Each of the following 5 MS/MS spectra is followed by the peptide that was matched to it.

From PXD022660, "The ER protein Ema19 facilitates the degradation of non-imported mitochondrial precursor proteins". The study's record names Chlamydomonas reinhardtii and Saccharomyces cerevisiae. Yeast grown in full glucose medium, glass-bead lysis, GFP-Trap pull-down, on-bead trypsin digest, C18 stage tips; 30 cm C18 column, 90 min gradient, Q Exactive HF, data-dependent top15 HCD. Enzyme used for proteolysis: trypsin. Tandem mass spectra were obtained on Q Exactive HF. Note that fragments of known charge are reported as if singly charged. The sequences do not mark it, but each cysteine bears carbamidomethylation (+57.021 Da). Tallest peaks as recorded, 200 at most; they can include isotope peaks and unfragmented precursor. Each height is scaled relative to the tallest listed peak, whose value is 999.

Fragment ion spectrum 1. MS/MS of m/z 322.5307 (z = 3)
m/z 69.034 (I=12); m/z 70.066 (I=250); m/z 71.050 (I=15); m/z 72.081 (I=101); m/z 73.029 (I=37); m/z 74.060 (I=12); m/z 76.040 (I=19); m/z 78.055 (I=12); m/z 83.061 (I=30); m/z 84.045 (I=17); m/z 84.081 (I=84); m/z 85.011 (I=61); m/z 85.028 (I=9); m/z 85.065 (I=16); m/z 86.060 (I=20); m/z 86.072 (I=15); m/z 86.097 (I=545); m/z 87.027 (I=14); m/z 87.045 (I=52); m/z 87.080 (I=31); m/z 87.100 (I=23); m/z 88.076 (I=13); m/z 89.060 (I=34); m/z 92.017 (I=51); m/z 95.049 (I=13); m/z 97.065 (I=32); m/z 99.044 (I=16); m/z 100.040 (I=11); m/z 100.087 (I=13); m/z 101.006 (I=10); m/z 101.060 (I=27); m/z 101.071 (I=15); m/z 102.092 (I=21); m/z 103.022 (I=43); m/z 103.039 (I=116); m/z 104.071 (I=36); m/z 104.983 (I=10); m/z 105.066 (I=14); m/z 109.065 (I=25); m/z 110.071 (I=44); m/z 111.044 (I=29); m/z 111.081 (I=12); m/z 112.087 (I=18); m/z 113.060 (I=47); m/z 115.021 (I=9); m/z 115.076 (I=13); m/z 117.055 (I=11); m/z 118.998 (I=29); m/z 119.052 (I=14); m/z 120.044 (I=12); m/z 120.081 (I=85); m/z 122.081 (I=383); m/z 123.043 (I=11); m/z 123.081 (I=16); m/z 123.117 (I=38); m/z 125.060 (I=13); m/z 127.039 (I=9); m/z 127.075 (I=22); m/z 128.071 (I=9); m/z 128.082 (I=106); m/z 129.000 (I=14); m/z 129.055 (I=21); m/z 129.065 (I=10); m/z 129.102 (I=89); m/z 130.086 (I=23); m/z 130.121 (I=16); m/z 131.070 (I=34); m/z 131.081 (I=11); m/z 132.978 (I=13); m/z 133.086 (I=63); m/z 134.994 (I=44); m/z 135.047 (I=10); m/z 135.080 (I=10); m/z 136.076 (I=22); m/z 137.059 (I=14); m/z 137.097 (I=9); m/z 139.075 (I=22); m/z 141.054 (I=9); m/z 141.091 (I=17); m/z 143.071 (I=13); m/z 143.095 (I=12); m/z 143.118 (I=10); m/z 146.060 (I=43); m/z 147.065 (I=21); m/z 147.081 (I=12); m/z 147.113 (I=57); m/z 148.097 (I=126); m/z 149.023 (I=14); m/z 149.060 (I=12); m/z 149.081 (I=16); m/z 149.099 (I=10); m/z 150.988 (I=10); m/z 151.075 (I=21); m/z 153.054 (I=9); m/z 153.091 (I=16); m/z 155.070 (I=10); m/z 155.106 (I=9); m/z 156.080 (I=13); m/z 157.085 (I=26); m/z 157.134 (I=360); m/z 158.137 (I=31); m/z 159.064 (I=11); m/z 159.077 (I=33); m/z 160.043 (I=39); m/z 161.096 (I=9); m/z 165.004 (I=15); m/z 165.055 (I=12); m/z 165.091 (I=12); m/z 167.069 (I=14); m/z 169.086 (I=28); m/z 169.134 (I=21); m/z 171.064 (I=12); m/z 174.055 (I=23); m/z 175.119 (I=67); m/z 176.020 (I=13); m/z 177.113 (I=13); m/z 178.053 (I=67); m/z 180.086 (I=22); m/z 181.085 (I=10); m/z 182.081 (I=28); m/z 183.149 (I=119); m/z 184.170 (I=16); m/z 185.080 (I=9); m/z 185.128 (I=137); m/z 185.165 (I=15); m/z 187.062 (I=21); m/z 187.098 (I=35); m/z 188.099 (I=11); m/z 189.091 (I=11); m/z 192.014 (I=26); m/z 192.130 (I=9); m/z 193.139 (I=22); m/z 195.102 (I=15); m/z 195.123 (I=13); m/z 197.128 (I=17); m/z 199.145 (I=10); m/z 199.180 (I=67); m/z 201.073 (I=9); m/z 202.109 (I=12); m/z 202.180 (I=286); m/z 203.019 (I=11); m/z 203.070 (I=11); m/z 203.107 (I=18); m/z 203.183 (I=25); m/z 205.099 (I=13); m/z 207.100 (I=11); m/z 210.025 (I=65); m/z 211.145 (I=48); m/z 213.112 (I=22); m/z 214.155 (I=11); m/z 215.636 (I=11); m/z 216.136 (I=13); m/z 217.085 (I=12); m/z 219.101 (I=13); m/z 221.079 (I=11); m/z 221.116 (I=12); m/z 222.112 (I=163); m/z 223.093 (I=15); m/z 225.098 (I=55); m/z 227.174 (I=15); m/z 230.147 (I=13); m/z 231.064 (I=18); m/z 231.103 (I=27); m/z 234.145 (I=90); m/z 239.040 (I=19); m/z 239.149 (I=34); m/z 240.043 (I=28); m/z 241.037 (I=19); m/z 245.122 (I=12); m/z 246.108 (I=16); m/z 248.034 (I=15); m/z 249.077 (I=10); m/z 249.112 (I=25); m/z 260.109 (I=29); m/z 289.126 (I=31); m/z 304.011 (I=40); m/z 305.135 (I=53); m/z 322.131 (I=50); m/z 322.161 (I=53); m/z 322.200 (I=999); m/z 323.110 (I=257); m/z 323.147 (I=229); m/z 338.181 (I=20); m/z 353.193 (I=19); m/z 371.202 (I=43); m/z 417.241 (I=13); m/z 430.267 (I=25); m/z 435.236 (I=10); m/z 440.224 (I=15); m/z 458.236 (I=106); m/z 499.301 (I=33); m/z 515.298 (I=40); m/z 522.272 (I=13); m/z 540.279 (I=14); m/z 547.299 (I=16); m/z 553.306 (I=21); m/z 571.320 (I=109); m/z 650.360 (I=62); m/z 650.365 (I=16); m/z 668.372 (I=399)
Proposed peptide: ALLPLSHSK
Conf.: 99%
Chemical formula: C44H76N12O12 | Calculated monoisotopic mass: 964.5706 Da | Mass error: -0.3 ppm | Intensity explained: 28% | Precursor neutral mass: 964.570 Da
Fragment matches:
imm L/I 86.10
y6 668.37
a2 157.13
imm P 70.07
b2 185.13
y5 571.32
y4 458.24
y2 234.15
y1-H2O 129.10
imm K-NH3 84.08
y6-H2O 650.36
y1 147.11
imm H 110.07
y3 371.20
a2 iso1 158.14
y2-NH3 2+ 109.07
y1-NH3 130.09
y5-H2O 553.31
internal LSH 338.18
y3-H2O 353.19
y4-H2O 440.22
y2-H2O 216.14
y1 2+ 74.06
internal PLSH 435.24

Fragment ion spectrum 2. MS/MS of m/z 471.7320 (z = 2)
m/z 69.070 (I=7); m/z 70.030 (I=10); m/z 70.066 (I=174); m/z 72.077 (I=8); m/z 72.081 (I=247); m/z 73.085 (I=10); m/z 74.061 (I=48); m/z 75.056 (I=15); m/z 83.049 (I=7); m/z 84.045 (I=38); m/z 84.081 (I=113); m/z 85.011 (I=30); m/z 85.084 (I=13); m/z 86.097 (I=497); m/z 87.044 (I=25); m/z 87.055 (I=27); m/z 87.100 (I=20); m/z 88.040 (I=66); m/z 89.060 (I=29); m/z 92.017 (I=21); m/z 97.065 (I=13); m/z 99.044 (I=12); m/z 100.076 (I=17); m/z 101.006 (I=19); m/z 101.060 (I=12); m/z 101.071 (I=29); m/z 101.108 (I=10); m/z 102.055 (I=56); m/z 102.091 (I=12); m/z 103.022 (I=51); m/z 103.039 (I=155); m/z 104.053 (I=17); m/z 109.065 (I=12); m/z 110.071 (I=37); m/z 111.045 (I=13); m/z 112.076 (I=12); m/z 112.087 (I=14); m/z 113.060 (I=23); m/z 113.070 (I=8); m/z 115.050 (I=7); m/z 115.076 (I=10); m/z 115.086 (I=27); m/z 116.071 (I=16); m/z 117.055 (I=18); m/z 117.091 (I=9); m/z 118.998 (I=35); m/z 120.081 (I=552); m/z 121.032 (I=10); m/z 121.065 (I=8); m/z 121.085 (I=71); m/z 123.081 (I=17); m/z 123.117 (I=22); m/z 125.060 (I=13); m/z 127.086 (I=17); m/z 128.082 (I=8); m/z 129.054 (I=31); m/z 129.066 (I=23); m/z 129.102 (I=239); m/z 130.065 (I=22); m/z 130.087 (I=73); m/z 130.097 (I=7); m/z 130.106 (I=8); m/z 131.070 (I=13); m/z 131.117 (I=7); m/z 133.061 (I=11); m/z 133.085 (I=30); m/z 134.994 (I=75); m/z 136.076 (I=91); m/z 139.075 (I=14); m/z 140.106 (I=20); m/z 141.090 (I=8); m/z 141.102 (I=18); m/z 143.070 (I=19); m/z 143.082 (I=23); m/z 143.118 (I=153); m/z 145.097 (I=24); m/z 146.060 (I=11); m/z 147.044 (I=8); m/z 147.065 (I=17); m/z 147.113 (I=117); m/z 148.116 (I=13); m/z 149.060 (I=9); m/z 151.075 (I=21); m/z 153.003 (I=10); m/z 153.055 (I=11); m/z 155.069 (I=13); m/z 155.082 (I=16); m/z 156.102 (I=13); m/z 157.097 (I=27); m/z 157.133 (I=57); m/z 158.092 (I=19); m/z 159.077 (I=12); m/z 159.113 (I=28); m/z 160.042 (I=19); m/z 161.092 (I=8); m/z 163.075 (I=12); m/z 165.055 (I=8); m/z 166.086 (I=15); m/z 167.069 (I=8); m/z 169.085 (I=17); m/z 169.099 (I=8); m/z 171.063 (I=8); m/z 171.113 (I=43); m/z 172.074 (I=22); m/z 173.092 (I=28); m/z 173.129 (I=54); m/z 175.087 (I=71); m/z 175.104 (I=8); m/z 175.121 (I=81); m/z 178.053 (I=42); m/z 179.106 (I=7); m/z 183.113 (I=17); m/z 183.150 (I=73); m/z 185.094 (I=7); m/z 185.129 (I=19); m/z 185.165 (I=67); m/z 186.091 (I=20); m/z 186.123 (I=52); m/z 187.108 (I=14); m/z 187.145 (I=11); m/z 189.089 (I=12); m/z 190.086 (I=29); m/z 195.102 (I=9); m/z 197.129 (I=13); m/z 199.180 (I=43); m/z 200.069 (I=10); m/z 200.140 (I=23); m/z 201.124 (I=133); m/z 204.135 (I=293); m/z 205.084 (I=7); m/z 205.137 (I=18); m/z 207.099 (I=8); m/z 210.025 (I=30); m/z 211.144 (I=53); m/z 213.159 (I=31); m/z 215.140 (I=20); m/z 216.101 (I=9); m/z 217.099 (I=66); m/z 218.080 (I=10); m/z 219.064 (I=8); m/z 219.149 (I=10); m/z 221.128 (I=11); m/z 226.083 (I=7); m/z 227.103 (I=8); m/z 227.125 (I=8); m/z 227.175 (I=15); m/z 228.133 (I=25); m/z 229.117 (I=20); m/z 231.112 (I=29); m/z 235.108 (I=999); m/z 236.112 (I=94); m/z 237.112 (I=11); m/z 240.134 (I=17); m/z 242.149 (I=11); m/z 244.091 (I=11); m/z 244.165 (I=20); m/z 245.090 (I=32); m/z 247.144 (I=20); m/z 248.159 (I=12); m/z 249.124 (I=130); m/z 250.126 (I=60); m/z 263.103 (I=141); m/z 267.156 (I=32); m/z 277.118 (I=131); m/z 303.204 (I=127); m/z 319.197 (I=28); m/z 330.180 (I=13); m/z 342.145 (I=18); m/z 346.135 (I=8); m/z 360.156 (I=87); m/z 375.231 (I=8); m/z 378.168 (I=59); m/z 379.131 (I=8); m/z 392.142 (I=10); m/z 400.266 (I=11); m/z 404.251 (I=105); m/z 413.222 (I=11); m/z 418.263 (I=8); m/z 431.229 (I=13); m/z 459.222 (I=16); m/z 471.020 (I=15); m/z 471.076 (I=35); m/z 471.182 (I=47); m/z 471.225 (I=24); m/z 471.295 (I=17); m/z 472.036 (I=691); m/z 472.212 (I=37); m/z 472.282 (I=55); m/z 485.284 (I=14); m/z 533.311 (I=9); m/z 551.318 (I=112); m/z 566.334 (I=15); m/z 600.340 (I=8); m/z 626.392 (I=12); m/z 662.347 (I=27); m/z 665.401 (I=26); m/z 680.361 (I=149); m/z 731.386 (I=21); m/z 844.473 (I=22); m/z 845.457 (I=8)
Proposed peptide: DFEFTVGK
Conf.: 99%
Chemical formula: C44H63N9O14 | Calculated monoisotopic mass: 941.4494 Da | Mass error: -0.0 ppm | Intensity explained: 49% | Precursor neutral mass: 941.449 Da
Fragment matches:
a2 235.11
imm F 120.08
y2 204.14
imm V 72.08
y1-H2O 129.10
y6 680.36
b2 263.10
internal TV 201.12
internal FE 277.12
internal FT 249.12
y3 303.20
y1 147.11
imm K-NH3 84.08
y5 551.32
y4 404.25
a2 iso1 236.11
internal EFT-H2O 360.16
y1-NH3 130.09
imm F iso1 121.09
a1 88.04
internal EFT 378.17
imm E 102.06
internal TV-CO 173.13
y2-H2O 186.12
imm T 74.06
imm E-H2O 84.05
b2-H2O 245.09
y5-H2O 2+ 267.16
internal FT-H2O 231.11
y6-H2O 662.35
internal VG 157.10
y2 iso1 205.14
internal TV-H2O 183.11
y2-NH3 187.11
y1 iso1 148.12
imm K-NH3 iso1 85.08
internal FT-CO 221.13
imm V iso1 73.09
b3 392.14
imm K 101.11
y5-H2O 533.31

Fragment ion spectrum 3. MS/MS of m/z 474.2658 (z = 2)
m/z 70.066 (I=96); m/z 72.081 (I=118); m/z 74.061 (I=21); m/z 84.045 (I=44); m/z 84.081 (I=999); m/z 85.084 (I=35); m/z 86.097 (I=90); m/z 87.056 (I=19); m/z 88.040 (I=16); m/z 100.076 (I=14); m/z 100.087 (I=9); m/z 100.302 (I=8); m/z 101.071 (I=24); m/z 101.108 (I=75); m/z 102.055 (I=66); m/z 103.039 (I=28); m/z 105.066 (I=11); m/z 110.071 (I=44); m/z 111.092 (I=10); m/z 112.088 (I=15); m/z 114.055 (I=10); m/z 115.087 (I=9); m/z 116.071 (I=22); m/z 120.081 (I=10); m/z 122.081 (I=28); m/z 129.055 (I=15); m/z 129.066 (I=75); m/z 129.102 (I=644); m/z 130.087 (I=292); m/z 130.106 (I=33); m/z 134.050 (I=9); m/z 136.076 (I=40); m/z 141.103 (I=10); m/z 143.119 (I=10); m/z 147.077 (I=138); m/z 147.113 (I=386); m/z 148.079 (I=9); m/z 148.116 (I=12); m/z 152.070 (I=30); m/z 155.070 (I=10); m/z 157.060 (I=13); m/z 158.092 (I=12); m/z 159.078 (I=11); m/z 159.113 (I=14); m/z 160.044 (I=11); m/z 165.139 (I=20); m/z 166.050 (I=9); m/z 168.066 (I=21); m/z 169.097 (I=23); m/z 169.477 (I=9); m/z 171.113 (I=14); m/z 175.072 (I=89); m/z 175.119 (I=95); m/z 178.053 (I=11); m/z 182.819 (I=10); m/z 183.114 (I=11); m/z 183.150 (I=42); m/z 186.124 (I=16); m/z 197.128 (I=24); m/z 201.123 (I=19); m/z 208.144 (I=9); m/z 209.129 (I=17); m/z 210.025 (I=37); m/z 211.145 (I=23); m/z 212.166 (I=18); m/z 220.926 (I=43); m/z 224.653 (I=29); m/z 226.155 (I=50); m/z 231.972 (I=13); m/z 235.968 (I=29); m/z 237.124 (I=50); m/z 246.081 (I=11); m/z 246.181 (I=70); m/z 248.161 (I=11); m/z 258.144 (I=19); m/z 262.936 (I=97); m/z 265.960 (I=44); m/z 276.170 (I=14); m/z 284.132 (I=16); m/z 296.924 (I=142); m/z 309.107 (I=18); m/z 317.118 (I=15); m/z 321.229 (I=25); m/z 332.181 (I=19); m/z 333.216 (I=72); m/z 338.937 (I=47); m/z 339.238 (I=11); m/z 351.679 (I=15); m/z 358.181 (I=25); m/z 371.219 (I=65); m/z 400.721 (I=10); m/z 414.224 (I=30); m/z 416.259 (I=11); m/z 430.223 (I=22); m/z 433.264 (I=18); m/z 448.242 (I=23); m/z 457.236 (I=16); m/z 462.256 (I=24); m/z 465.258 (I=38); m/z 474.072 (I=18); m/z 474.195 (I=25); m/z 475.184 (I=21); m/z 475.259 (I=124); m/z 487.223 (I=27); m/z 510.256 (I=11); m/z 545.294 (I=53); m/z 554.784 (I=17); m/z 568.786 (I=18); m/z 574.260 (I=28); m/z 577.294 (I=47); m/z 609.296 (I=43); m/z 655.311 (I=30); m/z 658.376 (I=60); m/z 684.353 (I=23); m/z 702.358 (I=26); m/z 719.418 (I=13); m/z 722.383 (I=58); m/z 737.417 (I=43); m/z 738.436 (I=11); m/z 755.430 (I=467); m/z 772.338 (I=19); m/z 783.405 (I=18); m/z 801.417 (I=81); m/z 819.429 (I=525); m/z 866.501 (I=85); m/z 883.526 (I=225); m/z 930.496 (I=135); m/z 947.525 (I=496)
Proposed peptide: KPLM(+15.99)ESVK
Conf.: 99%
Chemical formula: C41H74N10O13S | Calculated monoisotopic mass: 946.5158 Da | Mass error: +1.4 ppm | Intensity explained: 64% | Precursor neutral mass: 946.517 Da
Fragment matches:
imm K-NH3 84.08
y1-H2O 129.10
y7 819.43
prec 947.53
y7-CH4SO 755.43
y1 147.11
y1-NH3 130.09
imm V 72.08
imm P 70.07
imm L/I 86.10
b7 801.42
a1 101.11
y3 333.22
y2 246.18
imm E 102.06
y6-CH4SO 658.38
y6 722.38
y5-CH4SO 545.29
b2 226.16
imm E-H2O 84.05
b7-CH4SO 737.42
y5 609.30
prec-H2O 2+ 465.26
imm K-NH3 iso1 85.08
y1-H2O iso1 130.11
internal PLM(+15.99)E 487.22
internal PLM(+15.99) 358.18
b3-H2O 321.23
y4 462.26
b7-H2O 783.41
b2-NH3 209.13
b6 2+ 351.68
y1 iso1 148.12
b3 339.24
b2-H2O 208.14

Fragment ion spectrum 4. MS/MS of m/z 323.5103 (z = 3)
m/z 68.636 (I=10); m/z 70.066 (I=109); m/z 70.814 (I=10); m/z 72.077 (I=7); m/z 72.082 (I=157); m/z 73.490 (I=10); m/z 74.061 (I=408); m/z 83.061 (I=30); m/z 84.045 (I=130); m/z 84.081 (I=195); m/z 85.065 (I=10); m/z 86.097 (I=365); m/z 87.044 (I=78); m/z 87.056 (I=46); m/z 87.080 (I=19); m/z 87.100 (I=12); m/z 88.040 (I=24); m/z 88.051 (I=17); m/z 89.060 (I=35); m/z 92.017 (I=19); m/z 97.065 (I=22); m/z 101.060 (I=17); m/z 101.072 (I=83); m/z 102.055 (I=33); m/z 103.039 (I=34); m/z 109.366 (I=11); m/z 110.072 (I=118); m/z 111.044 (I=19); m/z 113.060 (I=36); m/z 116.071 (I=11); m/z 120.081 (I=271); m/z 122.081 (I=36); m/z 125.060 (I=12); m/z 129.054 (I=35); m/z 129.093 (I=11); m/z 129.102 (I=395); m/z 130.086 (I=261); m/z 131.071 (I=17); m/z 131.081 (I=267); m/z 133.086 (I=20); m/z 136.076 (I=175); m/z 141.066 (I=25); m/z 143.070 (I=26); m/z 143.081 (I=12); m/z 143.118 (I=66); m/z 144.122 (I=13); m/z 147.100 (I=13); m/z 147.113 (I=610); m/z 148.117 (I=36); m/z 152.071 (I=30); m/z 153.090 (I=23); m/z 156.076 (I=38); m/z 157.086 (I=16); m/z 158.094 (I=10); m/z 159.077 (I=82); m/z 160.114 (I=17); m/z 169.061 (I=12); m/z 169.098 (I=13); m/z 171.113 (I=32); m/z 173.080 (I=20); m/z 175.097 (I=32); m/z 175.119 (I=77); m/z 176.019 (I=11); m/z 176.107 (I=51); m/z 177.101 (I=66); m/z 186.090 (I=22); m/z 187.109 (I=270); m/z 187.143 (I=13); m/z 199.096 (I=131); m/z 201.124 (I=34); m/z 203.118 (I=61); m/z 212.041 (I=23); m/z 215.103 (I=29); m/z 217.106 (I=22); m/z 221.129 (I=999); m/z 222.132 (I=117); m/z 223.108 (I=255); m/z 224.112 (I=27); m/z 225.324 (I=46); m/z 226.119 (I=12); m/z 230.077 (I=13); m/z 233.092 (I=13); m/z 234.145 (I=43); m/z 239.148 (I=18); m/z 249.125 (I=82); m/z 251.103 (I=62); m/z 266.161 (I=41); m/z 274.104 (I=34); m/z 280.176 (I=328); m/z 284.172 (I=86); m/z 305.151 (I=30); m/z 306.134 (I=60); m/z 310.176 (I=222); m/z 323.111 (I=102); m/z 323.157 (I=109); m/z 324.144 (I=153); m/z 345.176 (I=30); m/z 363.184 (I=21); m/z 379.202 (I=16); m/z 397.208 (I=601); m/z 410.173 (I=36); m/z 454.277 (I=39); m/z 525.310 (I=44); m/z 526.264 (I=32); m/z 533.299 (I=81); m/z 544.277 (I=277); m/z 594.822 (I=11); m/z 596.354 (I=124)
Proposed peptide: SADVAAGLHK
Conf.: 99%
Chemical formula: C41H69N13O14 | Calculated monoisotopic mass: 967.5087 Da | Mass error: +0.4 ppm | Intensity explained: 40% | Precursor neutral mass: 967.509 Da
Fragment matches:
y1 147.11
y8-NH3 2+ 397.21
y1 2+ 74.06
y1-H2O 129.10
imm L/I 86.10
a2 131.08
y1-NH3 130.09
imm K-NH3 84.08
imm V 72.08
y6 596.35
imm H 110.07
y2 284.17
b2 159.08
y5 525.31
y2-H2O 266.16
y4 454.28
y1 iso1 148.12
b3 274.10
b2-H2O 141.07
imm D 88.04

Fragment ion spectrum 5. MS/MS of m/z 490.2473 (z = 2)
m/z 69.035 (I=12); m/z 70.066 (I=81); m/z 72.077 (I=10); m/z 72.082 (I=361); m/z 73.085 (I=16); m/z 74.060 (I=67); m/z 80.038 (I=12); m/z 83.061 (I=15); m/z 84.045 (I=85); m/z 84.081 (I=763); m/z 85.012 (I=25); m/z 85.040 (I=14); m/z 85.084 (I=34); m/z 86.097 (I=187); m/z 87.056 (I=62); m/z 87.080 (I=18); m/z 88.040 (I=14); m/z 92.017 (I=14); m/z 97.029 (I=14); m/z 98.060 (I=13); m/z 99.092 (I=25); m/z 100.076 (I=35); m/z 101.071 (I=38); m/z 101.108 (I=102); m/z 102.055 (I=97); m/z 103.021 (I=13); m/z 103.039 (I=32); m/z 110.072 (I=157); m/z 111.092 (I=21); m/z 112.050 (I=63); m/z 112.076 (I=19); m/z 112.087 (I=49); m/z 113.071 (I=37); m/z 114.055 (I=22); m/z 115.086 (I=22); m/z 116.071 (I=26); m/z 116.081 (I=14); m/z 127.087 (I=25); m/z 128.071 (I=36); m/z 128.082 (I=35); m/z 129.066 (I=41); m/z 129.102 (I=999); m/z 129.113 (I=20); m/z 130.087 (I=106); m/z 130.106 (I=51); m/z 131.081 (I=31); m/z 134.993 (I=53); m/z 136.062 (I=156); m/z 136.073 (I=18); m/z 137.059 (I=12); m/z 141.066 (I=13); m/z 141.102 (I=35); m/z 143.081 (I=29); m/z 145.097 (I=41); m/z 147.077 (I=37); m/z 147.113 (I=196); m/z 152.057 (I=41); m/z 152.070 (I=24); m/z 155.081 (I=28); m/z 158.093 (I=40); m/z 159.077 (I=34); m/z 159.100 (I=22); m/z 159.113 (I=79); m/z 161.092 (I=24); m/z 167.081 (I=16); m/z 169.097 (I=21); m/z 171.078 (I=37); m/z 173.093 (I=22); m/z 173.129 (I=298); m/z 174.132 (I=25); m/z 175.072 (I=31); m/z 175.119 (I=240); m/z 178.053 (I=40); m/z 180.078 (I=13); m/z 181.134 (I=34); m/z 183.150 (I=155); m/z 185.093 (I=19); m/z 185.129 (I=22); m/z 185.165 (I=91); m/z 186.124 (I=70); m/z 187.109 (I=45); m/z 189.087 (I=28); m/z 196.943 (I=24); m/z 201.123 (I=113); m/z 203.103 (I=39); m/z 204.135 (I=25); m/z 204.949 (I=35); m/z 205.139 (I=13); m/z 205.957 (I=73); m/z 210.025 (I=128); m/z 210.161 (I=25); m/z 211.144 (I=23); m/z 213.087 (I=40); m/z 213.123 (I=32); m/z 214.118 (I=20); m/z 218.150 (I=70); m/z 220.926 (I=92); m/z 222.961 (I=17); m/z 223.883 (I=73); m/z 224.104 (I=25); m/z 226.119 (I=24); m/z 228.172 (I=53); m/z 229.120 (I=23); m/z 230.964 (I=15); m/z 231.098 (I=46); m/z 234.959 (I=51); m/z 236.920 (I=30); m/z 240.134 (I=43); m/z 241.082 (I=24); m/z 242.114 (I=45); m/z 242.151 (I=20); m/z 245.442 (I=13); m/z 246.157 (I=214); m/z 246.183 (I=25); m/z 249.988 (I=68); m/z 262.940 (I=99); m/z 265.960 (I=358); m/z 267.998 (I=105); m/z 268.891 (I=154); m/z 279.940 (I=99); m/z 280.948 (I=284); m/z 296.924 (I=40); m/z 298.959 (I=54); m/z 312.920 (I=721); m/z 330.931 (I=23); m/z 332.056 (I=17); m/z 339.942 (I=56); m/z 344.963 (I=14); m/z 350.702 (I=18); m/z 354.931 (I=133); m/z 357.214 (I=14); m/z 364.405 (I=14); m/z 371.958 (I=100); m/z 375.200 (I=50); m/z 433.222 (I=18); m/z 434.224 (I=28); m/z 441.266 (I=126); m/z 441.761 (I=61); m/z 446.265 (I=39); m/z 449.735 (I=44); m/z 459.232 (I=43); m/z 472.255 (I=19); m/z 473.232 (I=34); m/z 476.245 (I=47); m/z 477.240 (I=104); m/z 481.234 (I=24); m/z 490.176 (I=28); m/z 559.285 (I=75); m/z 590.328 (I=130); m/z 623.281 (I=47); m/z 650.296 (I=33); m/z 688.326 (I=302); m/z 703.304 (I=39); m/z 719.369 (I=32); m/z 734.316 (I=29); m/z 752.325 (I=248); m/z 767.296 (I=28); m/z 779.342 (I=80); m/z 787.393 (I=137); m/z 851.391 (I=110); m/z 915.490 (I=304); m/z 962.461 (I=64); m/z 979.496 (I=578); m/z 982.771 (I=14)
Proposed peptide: KVEM(+15.99)TEAR
Conf.: 90%
Chemical formula: C39H70N12O15S | Calculated monoisotopic mass: 978.4804 Da | Mass error: -0.4 ppm | Intensity explained: 25% | Precursor neutral mass: 978.480 Da
Fragment matches:
imm K-NH3 84.08
imm V 72.08
y6-CH4SO 688.33
y6 752.33
y1 175.12
y2 246.16
y7-CH4SO 787.39
y7 851.39
a1 101.11
imm E 102.06
imm E-H2O 84.05
y5-CH4SO 559.29
imm T 74.06
b2 228.17
y3 375.20
imm R-NH3 112.09
y4 476.25
y5 623.28
y1-NH3 158.09
imm K-NH3 iso1 85.08
y6-H2O 734.32
b2-H2O 210.16
b2-NH3 211.14
imm R 129.11
imm V iso1 73.09
b3 357.21